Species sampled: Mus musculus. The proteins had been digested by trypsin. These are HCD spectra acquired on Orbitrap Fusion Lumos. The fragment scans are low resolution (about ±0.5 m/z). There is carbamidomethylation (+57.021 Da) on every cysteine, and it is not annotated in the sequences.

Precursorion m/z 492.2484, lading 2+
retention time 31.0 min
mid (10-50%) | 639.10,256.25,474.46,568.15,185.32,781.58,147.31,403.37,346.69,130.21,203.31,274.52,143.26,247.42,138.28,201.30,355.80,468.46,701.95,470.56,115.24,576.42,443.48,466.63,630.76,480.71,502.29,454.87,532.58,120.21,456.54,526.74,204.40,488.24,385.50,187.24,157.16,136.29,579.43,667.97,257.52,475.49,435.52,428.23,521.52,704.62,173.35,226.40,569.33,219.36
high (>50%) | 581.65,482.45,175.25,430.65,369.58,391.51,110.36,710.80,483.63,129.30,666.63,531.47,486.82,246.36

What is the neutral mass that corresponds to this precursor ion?
The neutral mass is 982.482 Da, from (m/z − 1.00728) × 2.

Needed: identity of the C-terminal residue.
R, arginine.

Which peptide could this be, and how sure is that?
DSAEVLGHR
Confidence in the match: 0.99
Alternatives: none found

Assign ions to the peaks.
m/z 110.36: immonium H
m/z 175.25: y1 or a2
m/z 185.32: b2-18
m/z 203.31: b2
m/z 246.36: a3
m/z 256.25: b3-18
m/z 369.58: y3
m/z 391.51: y7^2
m/z 403.37: b4
m/z 482.45: y4
m/z 502.29: b5
m/z 581.65: y5
m/z 710.80: y6
m/z 781.58: y7

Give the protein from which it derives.
Glutamate carboxypeptidase 2 (Folh1, O35409), residues 9 to 17.